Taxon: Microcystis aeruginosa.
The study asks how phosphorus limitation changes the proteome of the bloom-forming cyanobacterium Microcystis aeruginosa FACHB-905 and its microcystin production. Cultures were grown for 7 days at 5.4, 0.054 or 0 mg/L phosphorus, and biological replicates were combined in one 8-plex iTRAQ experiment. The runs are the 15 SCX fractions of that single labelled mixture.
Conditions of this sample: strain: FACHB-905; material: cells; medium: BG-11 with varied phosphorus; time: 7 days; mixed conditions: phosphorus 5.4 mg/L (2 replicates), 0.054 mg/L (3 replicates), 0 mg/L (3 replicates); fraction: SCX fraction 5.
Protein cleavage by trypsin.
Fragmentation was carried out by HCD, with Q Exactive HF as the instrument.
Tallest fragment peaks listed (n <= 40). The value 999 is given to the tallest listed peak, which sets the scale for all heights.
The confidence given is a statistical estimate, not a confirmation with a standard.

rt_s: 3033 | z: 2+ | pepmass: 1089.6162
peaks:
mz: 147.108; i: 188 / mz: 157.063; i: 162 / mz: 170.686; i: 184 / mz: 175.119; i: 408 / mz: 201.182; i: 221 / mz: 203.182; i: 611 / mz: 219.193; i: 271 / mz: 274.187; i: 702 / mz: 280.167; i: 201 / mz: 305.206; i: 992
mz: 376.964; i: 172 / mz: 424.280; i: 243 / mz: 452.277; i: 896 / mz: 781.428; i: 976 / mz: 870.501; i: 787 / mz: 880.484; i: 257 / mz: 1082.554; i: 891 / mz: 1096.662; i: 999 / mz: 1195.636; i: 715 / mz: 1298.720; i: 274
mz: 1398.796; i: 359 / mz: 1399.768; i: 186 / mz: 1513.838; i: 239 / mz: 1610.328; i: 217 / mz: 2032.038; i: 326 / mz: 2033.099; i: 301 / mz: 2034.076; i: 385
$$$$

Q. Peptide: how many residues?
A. 17 residues.

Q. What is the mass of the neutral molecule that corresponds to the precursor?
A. 2177.218 Da, obtained as 2 × (m/z − 1.00728).

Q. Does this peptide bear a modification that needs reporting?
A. Yes, this peptide has an iTRAQ 8-plex tag on the N-terminus.

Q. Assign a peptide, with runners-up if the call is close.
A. [iTRAQ8plex]-FTIDVSDLIPVTLGEVR (confidence 99%)

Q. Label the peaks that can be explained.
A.
- 175.119: y1
- 274.187: y2
- 424.280: a1
- 452.277: b1
- 781.428: b4
- 870.501: y8
- 880.484: b5
- 1082.554: b7
- 1096.662: y10
- 1195.636: b8
- 1298.720: y12

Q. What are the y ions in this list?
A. y1, y2, y8, y10 and y12.

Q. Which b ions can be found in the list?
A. b1, b4, b5, b7 and b8.

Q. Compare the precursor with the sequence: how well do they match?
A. The calculated value is m/z 1089.6198, and the resulting error is -3.3 ppm.

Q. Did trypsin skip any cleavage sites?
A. The peptide contains none.